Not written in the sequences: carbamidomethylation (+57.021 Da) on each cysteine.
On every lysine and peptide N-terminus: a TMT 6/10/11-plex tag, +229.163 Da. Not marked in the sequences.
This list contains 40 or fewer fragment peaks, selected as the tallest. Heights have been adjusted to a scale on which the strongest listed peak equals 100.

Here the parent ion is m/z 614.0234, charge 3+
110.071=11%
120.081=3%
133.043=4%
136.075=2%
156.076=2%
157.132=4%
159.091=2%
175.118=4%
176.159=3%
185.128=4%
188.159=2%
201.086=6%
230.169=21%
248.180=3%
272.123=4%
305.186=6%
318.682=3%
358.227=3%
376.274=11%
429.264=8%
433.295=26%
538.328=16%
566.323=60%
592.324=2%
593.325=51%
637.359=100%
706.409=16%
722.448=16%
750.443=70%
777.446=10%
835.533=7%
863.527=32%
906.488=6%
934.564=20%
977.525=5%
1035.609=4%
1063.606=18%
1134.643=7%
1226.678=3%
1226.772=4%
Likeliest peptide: QAHALLAEAICGK
Match confidence: tentative, 50%
Not ruled out: QAHAILAEAICGK (tentative, 50%)
Mass alone cannot separate the I and L versions.
Precursor neutral mass: 1839.048 Da
Fragment ions for the first candidate: 376.274 y1+; 433.295 y2+; 593.325 y3+; 706.409 y4+; 777.446 y5+; 906.488 y6+; 977.525 y7+; 358.227 b1+; 429.264 b2+; 566.323 b3+; 637.359 b4+; 750.443 b5+; 863.527 b6+; 934.564 b7+; 1063.606 b8+; 1134.643 b9+; 538.328 a3+; 722.448 a5+; 835.533 a6+; 1035.609 a8+; 157.132 int AL-CO; 185.128 int AL; 201.086 int AE; 272.123 int AEA; 110.071 H immonium; 133.043 C(cam) immonium; 230.169 tag ion

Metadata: Sample source (organism): Nematostella vectensis. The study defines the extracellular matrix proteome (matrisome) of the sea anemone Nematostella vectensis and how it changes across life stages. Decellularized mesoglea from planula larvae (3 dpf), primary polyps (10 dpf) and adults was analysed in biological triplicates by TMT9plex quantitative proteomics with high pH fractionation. The sample: material: decellularized mesoglea (extracellular matrix). For digestion, trypsin was used. Instrument of acquisition: Q Exactive.